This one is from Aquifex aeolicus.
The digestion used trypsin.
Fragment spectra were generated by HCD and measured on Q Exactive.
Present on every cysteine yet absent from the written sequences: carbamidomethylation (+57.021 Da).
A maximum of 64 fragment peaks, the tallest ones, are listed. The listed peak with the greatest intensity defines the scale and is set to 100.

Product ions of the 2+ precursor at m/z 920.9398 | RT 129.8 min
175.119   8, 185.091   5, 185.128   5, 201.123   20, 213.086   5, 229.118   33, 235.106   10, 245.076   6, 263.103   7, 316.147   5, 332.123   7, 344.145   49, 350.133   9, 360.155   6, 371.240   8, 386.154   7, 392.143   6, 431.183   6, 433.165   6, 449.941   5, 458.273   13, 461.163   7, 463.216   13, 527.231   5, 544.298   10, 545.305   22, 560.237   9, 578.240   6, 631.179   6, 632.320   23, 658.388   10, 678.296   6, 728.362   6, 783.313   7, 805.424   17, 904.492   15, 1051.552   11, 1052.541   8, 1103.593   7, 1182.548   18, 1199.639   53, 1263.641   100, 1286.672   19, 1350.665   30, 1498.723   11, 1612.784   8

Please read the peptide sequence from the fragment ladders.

Precursor record: m/z 920.9398 | charge 2+ | neutral mass 1839.865 Da.

y ions in order from the C-terminus, measured from water plus a proton (19.018):
y1 175.119: +156.101 = R
y3 371.240: +196.121 = a gap that fits P + V (order open)
y4 458.273: +87.033 = S
y5 545.305: +87.032 = S
y6 658.388: +113.083 = L/I
y7 805.424: +147.036 = M(+15.99)
y8 904.492: +99.068 = V
y9 1051.552: +147.060 = F
y11 1263.641: +212.089 = a gap that fits D + P (order open)
y12 1350.665: +87.024 = S
Last y ion to MH+: 490.21 = a gap (residues unknown)

We read the b series from the N-terminus, starting from a proton (1.007):
b2 229.118: +228.111 = a gap that fits D + L/I, or E + V, or M + P (order open)
b3 344.145: +115.027 = D
b5 578.240: +234.095 = a gap that fits A + Y, or F + S, or H + P (order open)

Joining the ladders at b 344.145 and y 1350.665: 147.07 = F

These singly charged ions give only part of the sequence: [gap 228.111]DFS[gap 212.089]FVM[Oxidation]LSS[gap 196.121]R. Leu and Ile weigh the same, so both are written L.

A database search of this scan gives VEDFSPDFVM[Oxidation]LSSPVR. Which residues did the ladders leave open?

228.111 = VE (calculated 228.111)
212.089 = PD (calculated 212.080)
196.121 = PV (calculated 196.121)
Peptide mass: 1839.871 Da (calculated).

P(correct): 0.99
Peak assignments: 175.12 = y1 +R; 371.24 = y3 +PV; 458.27 = y4 +S; 545.31 = y5 +S; 658.39 = y6 +L; 805.42 = y7 +M[Oxidation]; 904.49 = y8 +V; 1051.55 = y9 +F; 1263.64 = y11 +PD; 632.32 = y11^2+; 1350.67 = y12 +S; 1612.78 = y14 +DF; 229.12 = b2 +VE; 344.15 = b3 +D; 578.24 = b5 +FS; 1199.64 = y11-64; 1286.67 = y12-64; 560.24 = b5-18; 201.12 = a2; 316.15 = a3; 185.09 = SP internal; 213.09 = PD internal; 235.11 = FS internal; 245.08 = ED internal; 263.10 = DF internal; 332.12 = DFS-18 internal; 350.13 = DFS internal; 360.16 = PDF internal; 392.14 = EDF internal